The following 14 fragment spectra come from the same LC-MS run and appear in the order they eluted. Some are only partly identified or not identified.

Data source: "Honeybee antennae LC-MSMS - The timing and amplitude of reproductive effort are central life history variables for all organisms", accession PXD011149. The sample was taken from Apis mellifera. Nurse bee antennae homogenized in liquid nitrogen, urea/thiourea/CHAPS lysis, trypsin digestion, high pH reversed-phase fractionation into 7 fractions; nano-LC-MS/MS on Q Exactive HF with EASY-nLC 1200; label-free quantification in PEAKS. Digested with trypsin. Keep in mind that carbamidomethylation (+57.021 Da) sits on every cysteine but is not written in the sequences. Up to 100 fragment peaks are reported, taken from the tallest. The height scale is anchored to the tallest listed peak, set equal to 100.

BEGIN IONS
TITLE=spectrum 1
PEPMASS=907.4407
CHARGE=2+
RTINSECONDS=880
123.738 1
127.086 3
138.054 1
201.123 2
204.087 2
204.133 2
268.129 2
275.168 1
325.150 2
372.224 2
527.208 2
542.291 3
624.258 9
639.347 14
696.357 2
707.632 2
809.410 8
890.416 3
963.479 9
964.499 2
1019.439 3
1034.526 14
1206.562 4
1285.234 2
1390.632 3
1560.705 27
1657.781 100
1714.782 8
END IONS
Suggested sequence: unassigned

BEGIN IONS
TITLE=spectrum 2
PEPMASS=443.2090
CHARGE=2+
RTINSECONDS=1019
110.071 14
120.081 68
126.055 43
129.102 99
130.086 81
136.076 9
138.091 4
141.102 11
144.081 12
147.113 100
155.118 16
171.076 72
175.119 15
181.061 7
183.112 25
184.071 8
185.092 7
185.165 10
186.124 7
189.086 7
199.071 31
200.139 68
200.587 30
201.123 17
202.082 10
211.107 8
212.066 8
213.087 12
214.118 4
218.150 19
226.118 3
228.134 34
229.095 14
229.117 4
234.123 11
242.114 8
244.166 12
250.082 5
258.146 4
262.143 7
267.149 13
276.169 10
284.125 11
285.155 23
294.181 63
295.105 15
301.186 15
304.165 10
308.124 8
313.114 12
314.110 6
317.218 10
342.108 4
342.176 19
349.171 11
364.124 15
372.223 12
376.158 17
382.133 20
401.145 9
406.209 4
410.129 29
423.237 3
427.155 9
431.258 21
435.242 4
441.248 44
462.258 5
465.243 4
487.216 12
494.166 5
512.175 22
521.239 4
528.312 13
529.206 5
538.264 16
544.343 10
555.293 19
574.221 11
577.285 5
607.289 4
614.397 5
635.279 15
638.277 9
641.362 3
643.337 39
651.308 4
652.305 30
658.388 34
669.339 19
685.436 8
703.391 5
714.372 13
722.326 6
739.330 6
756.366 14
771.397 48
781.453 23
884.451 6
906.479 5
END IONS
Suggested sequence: ESNNFFK [0.98]
Fragment matches: y1 = 147.113, y2 = 294.181, y3 = 441.248, y4 = 555.293, y5 = 669.339, y6 = 756.366, y1-H2O = 129.102, y1-NH3 = 130.086, y2-H2O = 276.169, y3-H2O = 423.237, y4-NH3 = 538.264, y5-NH3 = 652.305, b2-H2O = 199.071, b3-H2O = 313.114, b4-H2O = 427.155, b5-H2O = 574.221, a2 = 189.086, immonium F = 120.081

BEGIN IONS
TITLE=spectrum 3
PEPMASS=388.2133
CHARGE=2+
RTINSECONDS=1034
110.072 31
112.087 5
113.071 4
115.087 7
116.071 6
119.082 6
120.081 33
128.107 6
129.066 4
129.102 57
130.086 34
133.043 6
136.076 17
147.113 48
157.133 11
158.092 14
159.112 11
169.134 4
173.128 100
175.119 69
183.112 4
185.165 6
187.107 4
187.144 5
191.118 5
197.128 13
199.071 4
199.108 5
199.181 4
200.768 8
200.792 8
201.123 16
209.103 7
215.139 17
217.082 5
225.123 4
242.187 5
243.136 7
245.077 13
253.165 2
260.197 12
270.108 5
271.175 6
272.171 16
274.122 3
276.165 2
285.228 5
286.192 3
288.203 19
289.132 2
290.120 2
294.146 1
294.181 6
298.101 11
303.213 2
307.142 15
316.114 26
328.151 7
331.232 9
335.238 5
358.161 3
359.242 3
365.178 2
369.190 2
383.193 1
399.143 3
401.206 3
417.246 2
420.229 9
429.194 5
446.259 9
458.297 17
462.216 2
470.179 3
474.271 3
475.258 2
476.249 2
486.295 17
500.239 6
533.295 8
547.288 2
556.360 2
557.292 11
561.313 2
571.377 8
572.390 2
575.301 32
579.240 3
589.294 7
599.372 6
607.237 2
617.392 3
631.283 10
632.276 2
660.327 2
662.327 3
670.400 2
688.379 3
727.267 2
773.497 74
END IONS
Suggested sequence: ISEDALK [0.95]
Fragment matches: y1 = 147.113, y2 = 260.197, y3 = 331.232, y4 = 446.259, y5 = 575.301, y6 = 662.327, b2 = 201.123, y1-H2O = 129.102, y1-NH3 = 130.086, y2-H2O = 242.187, y5-H2O = 557.292, b2-H2O = 183.112, a2 = 173.128, EDA-H2O internal = 298.101, EDA internal = 316.114, EDAL internal = 429.194

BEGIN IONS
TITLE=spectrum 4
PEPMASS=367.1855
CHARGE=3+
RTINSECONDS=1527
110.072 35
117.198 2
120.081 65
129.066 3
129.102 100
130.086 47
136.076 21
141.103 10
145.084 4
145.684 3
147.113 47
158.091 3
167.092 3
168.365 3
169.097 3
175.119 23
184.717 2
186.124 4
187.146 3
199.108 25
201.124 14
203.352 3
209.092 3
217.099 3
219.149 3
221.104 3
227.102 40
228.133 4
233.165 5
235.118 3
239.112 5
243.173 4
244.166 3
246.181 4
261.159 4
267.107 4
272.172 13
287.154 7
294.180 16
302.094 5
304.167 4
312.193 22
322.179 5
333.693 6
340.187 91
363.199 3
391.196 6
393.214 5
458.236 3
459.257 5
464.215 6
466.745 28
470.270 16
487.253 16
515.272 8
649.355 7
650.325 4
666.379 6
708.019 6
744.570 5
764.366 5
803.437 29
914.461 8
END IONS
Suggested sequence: unknown

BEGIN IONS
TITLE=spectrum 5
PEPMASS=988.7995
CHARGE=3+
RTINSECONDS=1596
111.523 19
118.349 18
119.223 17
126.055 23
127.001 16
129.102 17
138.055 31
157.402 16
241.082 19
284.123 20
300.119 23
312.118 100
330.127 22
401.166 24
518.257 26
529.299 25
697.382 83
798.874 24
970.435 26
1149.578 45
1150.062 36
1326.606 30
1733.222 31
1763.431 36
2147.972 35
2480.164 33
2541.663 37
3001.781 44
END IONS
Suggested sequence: unidentified

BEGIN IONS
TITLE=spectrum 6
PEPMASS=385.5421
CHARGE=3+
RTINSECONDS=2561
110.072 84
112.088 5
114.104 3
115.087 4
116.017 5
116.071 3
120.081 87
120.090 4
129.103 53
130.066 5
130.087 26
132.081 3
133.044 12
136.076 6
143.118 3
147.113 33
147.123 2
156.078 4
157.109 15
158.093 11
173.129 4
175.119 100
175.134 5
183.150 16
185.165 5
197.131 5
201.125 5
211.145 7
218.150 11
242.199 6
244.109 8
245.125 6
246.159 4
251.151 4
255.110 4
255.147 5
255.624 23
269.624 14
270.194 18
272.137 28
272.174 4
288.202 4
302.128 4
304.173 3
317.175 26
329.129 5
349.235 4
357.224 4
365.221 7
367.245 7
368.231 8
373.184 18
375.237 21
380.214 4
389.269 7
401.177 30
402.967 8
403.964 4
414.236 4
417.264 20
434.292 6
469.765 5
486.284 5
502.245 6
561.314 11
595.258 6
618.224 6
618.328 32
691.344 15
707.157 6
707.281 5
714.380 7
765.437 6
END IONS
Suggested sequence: RIFCNVFAK [0.90]
Fragment matches: y1 = 147.113, y2 = 218.150, y3 = 365.221, b2 = 270.194, b3 = 417.264, b5 = 691.344, y1-H2O = 129.103, y1-NH3 = 130.087, y2-NH3 = 201.125, y5-NH3 = 561.314, a2 = 242.199, a3 = 389.269, immonium R-NH3 = 112.088, immonium F = 120.081, immonium C(cam) = 133.044

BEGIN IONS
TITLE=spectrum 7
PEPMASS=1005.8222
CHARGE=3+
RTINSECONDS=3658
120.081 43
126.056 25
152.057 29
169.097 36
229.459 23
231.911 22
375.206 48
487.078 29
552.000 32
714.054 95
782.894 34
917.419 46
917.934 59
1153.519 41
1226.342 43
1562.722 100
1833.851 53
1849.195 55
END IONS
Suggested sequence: unidentified

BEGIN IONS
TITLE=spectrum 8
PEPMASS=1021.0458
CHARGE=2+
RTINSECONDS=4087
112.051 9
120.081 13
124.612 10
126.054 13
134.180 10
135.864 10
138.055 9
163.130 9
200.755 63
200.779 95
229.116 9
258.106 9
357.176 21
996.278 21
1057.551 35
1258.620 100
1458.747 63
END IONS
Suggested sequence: LQDLLSISNPTLQESNIR [0.60]
Fragment matches: y9 = 1057.551, y11 = 1258.620, y13 = 1458.747, b3 = 357.176, DL internal = 229.116

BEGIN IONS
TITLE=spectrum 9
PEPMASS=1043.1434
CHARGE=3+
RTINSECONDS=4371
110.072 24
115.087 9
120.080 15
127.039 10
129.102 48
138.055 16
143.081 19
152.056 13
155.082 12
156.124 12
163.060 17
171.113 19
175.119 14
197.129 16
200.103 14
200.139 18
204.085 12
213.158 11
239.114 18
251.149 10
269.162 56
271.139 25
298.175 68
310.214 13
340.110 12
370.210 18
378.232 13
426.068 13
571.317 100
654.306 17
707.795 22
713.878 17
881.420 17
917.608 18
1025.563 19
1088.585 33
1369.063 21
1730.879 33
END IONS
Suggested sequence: not identified

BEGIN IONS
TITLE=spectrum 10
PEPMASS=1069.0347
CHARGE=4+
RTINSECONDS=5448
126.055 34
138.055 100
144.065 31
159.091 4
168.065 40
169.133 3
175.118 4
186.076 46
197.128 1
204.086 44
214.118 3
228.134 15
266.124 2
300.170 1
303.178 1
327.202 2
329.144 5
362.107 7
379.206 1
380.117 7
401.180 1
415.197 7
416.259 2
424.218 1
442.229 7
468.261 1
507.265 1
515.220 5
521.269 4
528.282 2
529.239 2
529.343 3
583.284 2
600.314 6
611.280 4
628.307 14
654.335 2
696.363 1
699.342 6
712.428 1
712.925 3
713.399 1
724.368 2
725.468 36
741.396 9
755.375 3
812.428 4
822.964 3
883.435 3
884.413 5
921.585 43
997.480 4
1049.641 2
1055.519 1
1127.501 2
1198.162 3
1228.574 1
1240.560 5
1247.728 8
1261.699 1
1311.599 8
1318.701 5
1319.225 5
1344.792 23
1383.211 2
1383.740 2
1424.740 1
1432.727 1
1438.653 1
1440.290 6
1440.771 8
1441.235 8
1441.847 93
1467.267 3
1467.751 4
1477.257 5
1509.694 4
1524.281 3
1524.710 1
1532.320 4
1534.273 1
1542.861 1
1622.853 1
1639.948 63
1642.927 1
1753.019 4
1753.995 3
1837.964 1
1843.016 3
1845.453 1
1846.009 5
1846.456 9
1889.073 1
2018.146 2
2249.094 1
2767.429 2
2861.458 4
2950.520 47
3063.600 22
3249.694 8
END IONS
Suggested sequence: none found

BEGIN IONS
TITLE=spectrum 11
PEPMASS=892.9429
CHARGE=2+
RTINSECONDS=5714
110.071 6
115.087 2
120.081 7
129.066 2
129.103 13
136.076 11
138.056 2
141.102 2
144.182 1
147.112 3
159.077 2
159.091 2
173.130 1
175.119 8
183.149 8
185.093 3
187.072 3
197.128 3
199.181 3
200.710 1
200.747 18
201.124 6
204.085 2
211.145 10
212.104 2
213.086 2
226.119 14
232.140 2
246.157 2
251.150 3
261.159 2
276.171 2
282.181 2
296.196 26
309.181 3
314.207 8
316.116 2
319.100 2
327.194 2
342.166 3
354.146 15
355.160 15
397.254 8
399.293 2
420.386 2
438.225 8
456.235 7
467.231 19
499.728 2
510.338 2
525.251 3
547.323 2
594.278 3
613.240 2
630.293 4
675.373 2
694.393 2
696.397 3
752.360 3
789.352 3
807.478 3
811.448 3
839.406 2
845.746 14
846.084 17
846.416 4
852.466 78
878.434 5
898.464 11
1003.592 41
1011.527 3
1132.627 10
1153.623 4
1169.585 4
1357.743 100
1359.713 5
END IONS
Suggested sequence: none found

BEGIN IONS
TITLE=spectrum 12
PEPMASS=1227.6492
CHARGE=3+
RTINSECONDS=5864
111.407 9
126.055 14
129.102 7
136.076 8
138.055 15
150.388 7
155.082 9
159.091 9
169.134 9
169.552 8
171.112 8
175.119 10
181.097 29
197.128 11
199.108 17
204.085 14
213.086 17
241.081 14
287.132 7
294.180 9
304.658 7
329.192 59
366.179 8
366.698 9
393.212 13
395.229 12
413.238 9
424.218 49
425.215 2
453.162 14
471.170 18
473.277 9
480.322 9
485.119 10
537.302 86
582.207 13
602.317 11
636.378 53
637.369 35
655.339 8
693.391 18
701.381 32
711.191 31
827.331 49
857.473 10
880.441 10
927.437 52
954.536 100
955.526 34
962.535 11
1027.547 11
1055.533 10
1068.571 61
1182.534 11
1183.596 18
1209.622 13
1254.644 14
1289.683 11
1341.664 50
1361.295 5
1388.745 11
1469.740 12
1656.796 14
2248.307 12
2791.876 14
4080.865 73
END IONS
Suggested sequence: no peptide assigned

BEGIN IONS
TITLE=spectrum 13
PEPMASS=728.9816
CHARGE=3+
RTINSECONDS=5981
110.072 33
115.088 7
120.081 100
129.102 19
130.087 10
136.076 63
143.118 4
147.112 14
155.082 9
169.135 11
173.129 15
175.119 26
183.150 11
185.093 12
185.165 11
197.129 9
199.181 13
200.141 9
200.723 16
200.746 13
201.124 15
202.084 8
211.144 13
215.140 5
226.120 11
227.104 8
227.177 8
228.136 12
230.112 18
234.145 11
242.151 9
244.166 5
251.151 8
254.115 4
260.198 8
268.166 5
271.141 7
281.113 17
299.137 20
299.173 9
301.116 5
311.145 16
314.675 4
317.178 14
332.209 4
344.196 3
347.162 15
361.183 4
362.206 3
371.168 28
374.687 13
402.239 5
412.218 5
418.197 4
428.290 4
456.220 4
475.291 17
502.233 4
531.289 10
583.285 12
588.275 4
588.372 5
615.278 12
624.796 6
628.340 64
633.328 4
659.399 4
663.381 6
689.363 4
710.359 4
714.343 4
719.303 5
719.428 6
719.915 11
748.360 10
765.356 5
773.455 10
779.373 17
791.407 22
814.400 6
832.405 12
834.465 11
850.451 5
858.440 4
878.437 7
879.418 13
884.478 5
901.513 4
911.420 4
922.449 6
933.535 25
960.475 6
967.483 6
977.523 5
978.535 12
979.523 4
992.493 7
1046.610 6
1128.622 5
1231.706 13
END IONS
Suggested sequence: no peptide assigned

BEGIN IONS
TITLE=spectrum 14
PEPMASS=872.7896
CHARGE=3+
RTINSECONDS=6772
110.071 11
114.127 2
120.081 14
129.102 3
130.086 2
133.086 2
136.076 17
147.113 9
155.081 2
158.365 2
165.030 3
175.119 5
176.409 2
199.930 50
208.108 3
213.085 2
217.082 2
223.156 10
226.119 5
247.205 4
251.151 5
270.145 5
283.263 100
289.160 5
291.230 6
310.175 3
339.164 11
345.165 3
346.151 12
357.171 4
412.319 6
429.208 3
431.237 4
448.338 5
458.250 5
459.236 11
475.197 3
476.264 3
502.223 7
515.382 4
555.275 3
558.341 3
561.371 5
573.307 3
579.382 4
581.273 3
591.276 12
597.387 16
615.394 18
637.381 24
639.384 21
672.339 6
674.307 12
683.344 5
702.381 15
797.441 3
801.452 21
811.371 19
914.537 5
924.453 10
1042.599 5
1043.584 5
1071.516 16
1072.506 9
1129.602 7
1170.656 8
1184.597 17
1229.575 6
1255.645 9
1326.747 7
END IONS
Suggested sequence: no confident match